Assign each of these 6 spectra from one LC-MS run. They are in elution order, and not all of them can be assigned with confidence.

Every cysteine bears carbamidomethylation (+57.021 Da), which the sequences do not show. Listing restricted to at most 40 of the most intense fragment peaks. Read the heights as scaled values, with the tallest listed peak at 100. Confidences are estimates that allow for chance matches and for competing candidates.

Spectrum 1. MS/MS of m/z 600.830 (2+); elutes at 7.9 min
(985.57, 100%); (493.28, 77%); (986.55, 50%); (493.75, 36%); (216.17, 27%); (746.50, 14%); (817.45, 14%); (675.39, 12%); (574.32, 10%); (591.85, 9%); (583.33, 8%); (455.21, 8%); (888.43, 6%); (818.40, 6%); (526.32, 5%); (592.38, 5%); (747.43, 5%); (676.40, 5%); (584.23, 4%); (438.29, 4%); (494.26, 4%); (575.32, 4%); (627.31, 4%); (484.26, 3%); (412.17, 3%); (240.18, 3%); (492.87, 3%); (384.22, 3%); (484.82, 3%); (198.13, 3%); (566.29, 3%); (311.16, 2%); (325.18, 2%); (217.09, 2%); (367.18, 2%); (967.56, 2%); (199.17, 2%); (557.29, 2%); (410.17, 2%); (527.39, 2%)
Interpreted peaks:
| m/z | ion |
|---|---|
| 746.50 | y7 |
| 817.45 | y8 |
| 591.85 | parent-H2O^2 |
| 455.21 | b6 |
| 888.43 | y9 |
| 818.40 | y8 M+1 |
| 747.43 | y7 M+1 |
| 584.23 | b7 |
| 384.22 | b5 |
| 566.29 | b7-H2O |
| 367.18 | b5-NH3 |
Hits:
  AAAVAAEKAAAEK (fairly high, 90%)
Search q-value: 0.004 | Order not shown by the fragments: A1-V4, K8-K13

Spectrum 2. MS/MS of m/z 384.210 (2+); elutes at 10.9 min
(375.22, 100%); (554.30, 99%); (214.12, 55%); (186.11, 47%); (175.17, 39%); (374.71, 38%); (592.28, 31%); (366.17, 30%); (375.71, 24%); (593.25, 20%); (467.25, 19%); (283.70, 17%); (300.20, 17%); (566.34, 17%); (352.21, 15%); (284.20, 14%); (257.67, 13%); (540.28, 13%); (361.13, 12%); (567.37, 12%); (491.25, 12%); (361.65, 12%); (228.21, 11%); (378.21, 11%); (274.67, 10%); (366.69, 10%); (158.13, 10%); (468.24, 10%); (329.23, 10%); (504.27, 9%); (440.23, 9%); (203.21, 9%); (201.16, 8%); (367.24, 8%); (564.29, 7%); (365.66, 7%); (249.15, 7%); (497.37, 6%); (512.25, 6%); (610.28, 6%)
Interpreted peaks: none
Hits: not identified

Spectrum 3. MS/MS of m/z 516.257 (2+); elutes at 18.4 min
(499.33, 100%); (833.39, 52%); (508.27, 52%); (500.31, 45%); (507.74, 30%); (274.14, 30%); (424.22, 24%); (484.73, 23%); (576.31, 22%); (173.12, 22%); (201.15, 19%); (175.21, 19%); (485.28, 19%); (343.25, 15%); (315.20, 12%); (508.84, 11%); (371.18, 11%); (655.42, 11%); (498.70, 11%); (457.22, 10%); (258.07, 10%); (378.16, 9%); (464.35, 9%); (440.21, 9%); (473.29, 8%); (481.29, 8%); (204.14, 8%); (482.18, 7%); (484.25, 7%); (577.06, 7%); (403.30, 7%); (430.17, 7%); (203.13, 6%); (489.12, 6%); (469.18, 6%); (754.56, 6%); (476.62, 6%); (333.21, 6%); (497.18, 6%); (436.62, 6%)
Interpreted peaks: none
Hits: unassigned

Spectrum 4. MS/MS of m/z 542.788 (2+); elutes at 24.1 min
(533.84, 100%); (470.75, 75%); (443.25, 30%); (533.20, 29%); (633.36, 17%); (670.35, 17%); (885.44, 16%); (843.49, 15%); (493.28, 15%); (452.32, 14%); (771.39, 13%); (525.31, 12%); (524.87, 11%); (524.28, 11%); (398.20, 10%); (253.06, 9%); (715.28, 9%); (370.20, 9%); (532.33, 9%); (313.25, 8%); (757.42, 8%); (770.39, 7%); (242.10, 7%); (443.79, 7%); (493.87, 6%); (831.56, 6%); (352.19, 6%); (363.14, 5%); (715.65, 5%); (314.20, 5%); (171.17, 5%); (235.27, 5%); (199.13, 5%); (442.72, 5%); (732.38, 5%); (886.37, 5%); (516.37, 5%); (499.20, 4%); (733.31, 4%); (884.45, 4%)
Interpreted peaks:
| m/z | ion |
|---|---|
| 533.84 | parent-H2O^2 |
| 470.75 | y8^2 |
| 633.36 | y5 |
| 843.49 | y7 |
| 452.32 | b5 |
| 525.31 | a6 |
| 532.33 | y4 |
| 242.10 | b3 |
| 499.20 | y9^2 |
Hits:
  SGPPLTTQQR (fairly high, 90%)
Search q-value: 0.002 | Order not shown by the fragments: P4-L5, T7-R10

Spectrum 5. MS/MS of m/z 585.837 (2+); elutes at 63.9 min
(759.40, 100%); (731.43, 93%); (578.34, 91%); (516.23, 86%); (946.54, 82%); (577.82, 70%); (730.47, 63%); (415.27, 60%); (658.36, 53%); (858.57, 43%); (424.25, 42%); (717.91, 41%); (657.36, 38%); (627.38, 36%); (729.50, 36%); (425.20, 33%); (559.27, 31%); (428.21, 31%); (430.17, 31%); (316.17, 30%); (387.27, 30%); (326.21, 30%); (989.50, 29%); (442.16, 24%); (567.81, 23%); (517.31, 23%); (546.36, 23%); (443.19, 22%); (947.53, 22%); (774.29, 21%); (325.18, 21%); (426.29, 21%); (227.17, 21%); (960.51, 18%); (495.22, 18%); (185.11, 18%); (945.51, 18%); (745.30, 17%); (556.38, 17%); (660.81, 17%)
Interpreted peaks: none
Hits: no confident match

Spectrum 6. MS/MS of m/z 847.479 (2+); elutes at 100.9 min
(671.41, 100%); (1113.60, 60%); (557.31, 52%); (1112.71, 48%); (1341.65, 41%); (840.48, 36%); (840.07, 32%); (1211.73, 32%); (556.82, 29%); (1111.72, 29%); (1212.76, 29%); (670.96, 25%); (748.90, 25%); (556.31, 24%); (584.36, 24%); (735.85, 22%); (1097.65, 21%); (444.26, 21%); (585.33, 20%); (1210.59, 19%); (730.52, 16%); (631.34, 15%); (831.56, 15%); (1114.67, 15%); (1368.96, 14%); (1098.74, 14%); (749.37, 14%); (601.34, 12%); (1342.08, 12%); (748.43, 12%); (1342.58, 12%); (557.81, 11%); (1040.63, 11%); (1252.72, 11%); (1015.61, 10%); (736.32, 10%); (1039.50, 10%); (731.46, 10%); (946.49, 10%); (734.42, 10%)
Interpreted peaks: none
Hits: unassigned

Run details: Species sampled: Prymnesium parvum. The proteins were cleaved with trypsin. The fragmentation method was CID, and the measurements were made on Orbitrap Fusion. Fragment m/z values are accurate only to about 0.5.